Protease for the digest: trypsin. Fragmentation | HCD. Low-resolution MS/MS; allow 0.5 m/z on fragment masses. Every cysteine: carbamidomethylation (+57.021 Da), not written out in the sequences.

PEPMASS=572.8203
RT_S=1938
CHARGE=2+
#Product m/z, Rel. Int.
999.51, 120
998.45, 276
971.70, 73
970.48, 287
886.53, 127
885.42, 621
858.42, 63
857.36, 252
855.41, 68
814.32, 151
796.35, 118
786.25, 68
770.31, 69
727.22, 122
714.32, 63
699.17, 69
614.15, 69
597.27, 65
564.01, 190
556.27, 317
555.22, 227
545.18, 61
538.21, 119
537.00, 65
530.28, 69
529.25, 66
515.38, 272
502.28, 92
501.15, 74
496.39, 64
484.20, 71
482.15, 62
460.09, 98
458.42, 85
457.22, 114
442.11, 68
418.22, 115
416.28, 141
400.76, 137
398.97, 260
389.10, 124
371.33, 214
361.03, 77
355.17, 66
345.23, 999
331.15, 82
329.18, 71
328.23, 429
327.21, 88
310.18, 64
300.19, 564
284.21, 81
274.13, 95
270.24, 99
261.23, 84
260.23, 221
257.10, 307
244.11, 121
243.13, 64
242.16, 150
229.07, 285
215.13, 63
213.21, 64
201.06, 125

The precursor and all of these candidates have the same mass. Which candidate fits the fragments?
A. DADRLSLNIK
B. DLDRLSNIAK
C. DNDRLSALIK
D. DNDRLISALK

Candidate D, DNDRLISALK. Matched fragment ions of the b and y series: 6 for A, 7 for B, 9 for C and 13 for D.

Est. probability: 99%
Fragment matches: 242.16 [y2-H2O] | 257.10 [y5-H2O^2] | 260.23 [y2] | 327.21 [b3-H2O] | 328.23 [b3-NH3] | 331.15 [y3] | 345.23 [b3] | 400.76 [y7^2] | 418.22 [y4] | 484.20 [b4-NH3] | 501.15 [b4] | 515.38 [y9^2] | 564.01 [parent-H2O^2] | 597.27 [b5-NH3] | 614.15 [b5] | 727.22 [b6] | 796.35 [b7-H2O] | 814.32 [b7] | 885.42 [b8] | 886.53 [b8 iso1] | 998.45 [b9] | 999.51 [b9 iso1]